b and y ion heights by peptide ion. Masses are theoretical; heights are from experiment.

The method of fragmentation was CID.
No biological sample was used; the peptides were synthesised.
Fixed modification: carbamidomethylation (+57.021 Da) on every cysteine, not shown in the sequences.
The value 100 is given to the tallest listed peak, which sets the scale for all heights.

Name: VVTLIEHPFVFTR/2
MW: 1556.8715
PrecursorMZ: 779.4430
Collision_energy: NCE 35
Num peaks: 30
276.17 1 y2
300.19 7 b3
413.28 8 b4
423.24 9 y3
445.26 1 b8²⁺
452.25 4 y7²⁺
516.77 4 y8²⁺
522.30 8 y4
526.36 8 b5
568.33 4 b10²⁺
573.31 9 y9²⁺
629.85 20 y10²⁺
655.40 12 b6
669.37 15 y5
680.37 89 y11²⁺
692.39 6 b12²⁺
729.91 11 y12²⁺
766.42 100 y6
792.46 20 b7
889.51 6 b8
903.48 78 y7
1032.53 72 y8
1036.58 9 b9
1135.65 10 b10
1145.61 27 y9
1258.69 7 y10
1282.72 4 b11
1359.74 5 y11
1383.77 5 b12
1458.81 1 y12

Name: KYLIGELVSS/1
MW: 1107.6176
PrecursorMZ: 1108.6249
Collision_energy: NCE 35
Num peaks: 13
405.23 2 y4
405.25 2 b3
518.33 8 b4
534.28 1 y5
575.36 2 b5
591.30 2 y6
704.38 20 y7
704.40 20 b6
817.47 32 y8
817.48 32 b7
916.55 100 b8
980.53 2 y9
1003.58 44 b9

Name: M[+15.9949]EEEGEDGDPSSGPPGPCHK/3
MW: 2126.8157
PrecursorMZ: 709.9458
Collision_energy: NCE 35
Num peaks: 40
271.13 1 y4²⁺
277.09 8 b2
284.17 2 y2
348.17 1 y6²⁺
396.69 4 y7²⁺
406.13 8 b3
425.21 5 y8²⁺
444.20 2 y3
468.72 4 y9²⁺
512.24 3 y10²⁺
535.17 7 b4
541.26 5 y4
560.76 100 y11²⁺
592.19 3 b5
598.28 5 y5
618.28 5 y12²⁺
646.79 22 y13²⁺
695.33 12 y6
704.30 1 y14²⁺
721.23 2 b6
768.82 8 y15²⁺
792.38 7 y7
797.33 44 y16²⁺
836.26 6 b7
849.40 6 y8
861.85 39 y17²⁺
893.28 1 b8
926.38 38 y18²⁺
936.44 4 y9
991.36 13 b19²⁺
1008.31 22 b9
1023.47 2 y10
1105.36 1 b10
1120.52 6 y11
1192.39 2 b11
1235.55 1 y12
1279.43 1 b12
1292.57 1 y13
1336.45 1 b13
1407.60 1 y14

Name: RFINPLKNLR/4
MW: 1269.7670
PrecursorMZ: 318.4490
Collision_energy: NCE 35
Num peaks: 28
144.61 1 y2²⁺
152.59 1 b2²⁺
175.12 2 y1
209.13 3 b3²⁺
215.15 1 y5³⁺
247.50 22 y6³⁺
265.67 1 y4²⁺
266.16 15 b4²⁺
285.51 6 y7³⁺
288.20 2 y2
290.52 2 b7³⁺
304.18 21 b2
314.68 1 b5²⁺
322.22 3 y5²⁺
328.53 1 b8³⁺
366.23 1 b9³⁺
370.74 100 y6²⁺
371.22 36 b6²⁺
402.25 4 y3
417.26 21 b3
427.76 14 y7²⁺
435.27 7 b7²⁺
492.29 1 b8²⁺
530.34 1 y4
531.30 9 b4
557.84 1 y9²⁺
628.36 1 b5
643.42 1 y5

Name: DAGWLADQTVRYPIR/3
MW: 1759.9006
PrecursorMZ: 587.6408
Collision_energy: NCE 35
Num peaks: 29
175.12 1 y1
187.07 5 b2
244.09 11 b3
288.20 1 y2
352.71 2 y5²⁺
385.26 5 y3
402.25 25 y6²⁺
430.17 28 b4
452.77 4 y7²⁺
516.80 6 y8²⁺
543.26 24 b5
548.32 2 y4
574.31 7 y9²⁺
614.29 6 b6
688.83 1 b12²⁺
704.42 1 y5
729.32 2 b7
737.36 1 b13²⁺
759.41 30 y12²⁺
787.93 100 y13²⁺
793.90 1 b14²⁺
803.49 1 y6
823.44 1 y14²⁺
857.38 1 b8
904.54 1 y7
958.43 1 b9
1057.49 1 b10
1213.60 1 b11
1376.66 1 b12